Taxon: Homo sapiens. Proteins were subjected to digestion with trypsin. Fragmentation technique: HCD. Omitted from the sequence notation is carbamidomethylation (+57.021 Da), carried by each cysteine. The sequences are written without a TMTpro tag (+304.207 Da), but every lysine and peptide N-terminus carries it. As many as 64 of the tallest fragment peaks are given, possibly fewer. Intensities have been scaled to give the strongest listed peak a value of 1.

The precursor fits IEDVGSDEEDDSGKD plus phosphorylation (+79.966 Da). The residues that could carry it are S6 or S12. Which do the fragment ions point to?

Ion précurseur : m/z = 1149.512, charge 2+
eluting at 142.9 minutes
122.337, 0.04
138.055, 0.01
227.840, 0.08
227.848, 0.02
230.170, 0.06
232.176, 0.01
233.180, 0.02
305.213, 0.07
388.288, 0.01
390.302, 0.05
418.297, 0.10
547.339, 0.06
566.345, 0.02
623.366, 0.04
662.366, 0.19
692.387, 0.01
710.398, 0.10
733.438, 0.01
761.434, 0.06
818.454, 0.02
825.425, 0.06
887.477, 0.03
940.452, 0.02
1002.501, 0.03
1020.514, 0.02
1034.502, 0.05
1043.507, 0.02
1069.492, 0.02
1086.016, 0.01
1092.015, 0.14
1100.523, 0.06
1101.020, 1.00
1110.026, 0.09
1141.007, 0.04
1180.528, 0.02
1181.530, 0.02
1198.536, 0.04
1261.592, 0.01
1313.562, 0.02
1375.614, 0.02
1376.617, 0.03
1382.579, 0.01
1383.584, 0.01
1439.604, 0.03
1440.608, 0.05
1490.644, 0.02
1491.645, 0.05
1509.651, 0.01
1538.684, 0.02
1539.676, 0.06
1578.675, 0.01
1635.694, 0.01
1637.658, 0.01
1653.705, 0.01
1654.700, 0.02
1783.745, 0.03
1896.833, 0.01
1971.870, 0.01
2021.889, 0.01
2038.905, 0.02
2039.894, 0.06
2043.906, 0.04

It is S6, and not S12, that fits y4 at 710.398, y5 at 825.425 and y8 at 1198.536. Result: site S6, IEDVGS[+79.9663]DEEDDSGKD.

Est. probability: 99%
Peaks accounted for: 305.213 (intact tag); 390.302 (a1); 418.297 (b1); 547.339 (b2); 566.345 (y2); 623.366 (y3); 662.366 (b3); 692.387 (y4-18); 710.398 (y4); 733.438 (a4); 761.434 (b4); 818.454 (b5); 825.425 (y5); 887.477 (b6-98); 940.452 (y6); 1002.501 (b7-98); 1069.492 (y7); 1100.523 (precursor-98^2+); 1180.528 (y8-18); 1181.530 (y8-18 M+1); 1198.536 (y8); 1313.562 (y9); 1375.614 (b10-98); 1376.617 (b10-98 M+1); 1382.579 (y10-98); 1383.584 (y10-98 M+1); 1439.604 (y11-98); 1440.608 (y11-98 M+1); 1490.644 (b11-98); 1538.684 (y12-98); 1653.705 (y13-98)